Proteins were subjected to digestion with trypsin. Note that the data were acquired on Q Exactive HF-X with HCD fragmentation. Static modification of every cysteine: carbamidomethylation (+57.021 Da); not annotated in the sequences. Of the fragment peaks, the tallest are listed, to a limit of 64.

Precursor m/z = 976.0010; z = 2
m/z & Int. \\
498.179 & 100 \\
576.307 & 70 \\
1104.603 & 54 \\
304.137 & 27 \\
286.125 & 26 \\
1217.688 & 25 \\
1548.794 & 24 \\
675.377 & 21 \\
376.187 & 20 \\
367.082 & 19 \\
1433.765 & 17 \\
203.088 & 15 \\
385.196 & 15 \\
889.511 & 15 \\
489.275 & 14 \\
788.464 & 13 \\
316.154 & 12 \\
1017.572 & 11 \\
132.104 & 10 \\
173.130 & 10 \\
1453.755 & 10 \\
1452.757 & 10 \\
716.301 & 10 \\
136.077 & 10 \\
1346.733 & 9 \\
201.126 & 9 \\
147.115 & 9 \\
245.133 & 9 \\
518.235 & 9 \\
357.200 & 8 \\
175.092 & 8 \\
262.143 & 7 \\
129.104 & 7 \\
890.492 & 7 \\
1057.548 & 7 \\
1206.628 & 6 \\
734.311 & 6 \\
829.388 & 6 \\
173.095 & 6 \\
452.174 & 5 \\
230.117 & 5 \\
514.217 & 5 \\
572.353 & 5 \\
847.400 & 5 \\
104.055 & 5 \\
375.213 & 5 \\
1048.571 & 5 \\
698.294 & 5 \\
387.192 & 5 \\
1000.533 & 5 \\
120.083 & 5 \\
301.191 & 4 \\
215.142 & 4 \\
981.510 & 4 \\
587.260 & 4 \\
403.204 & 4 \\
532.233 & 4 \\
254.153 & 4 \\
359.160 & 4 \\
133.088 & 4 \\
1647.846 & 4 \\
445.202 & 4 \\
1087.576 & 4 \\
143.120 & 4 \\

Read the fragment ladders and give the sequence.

Since the precursor at m/z 976.0010 has charge 2+, its neutral mass is 1949.987 Da.

The y ions, taken from the C-terminus, build up from water plus a proton (19.018):
y1 147.115: +128.097 = K
y2 262.143: +115.028 = D
y3 376.187: +114.044 = N
y4 489.275: +113.088 = L/I
y5 576.307: +87.032 = S
y6 675.377: +99.070 = V
y7 788.464: +113.087 = L/I
y8 889.511: +101.047 = T
y9 1017.572: +128.061 = Q
y10 1104.603: +87.031 = S
y11 1217.688: +113.085 = L/I
y12 1346.733: +129.045 = E
y13 1433.765: +87.032 = S
y14 1548.794: +115.029 = D
Remaining mass between the last y ion and MH+: 402.20 = a gap of unknown composition

We read the b series from the N-terminus, starting from a proton (1.007):
b2 203.088: +202.081 = maybe A + M, or T + T; order not shown
b3 304.137: +101.049 = T
b4 403.204: +99.067 = V
b5 518.235: +115.031 = D
b7 734.311: +216.076 = maybe D + T, or E + S; order not shown
b8 847.400: +113.089 = L/I

What the steps support is [202.081 Da]TVDSELSQTLVSLNDK; they leave the rest open. Any L could be I.

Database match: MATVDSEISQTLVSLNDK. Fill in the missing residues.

Gap 202.081 -> MA (202.078)
The peptide's calculated mass is 1949.962 Da.

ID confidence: 0.99
Annotated peaks:
* 104.055 = M immonium
* 129.104 = y1-H2O
* 147.115 = y1
* 173.095 = int. AT
* 173.130 = int. TV-CO
* 175.092 = a2
* 201.126 = int. TV
* 203.088 = b2
* 215.142 = int. TL
* 230.117 = int. QT
* 262.143 = y2
* 286.125 = b3-H2O
* 304.137 = b3
* 316.154 = int. TVD
* 359.160 = y3-NH3
* 375.213 = a4
* 376.187 = y3
* 385.196 = b4-H2O
* 387.192 = int. ATVD
* 403.204 = b4
* 445.202 = int. DSEI
* 489.275 = y4
* 518.235 = b5
* 576.307 = y5
* 587.260 = b6-H2O
* 675.377 = y6
* 716.301 = b7-H2O
* 734.311 = b7
* 788.464 = y7
* 829.388 = b8-H2O
* 847.400 = b8
* 889.511 = y8
* 1017.572 = y9
* 1087.576 = y10-NH3
* 1104.603 = y10
* 1217.688 = y11
* 1346.733 = y12
* 1433.765 = y13
* 1548.794 = y14